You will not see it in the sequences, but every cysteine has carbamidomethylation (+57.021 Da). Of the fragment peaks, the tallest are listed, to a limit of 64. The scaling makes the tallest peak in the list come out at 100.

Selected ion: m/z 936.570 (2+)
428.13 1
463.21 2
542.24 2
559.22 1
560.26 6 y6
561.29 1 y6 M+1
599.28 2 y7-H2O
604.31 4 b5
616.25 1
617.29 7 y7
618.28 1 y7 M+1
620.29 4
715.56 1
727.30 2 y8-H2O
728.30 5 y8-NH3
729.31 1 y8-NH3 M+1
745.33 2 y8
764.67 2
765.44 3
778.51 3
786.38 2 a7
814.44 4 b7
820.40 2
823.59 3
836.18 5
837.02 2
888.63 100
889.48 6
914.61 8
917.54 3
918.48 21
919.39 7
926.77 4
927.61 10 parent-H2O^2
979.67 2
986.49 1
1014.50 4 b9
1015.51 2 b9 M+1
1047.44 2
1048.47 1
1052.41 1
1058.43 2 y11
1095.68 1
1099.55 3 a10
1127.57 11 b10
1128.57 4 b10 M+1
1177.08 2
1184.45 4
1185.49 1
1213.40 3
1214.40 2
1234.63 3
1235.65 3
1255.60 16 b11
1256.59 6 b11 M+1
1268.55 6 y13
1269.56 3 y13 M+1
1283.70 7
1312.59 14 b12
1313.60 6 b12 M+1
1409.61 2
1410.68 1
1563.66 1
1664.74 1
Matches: {"TVLQR[Label:13C(6)]PLSLIQGPPGTGK[Label:2H(4)]": 0.99}
Formula: C77[13C]6H140[2H]4N24O24; Calculated mass: 1871.1238 Da; Matched intensity: 36%; Backbone bonds with an ion: 6 of 17; From protein: Regulator of nonsense transcripts 1 (UPF1, Q92900); Protein positions: 492-509; Protein's organism: Homo sapiens

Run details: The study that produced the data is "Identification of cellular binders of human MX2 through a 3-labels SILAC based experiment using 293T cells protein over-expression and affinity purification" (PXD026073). This one is from Homo sapiens. Recorded for this sample: strain: 293T; material: cell lysate; extract: streptavidin affinity purification. The proteins had been digested by trypsin. Recorded on LTQ Orbitrap Velos. Low-resolution MS/MS; allow 0.5 m/z on fragment masses.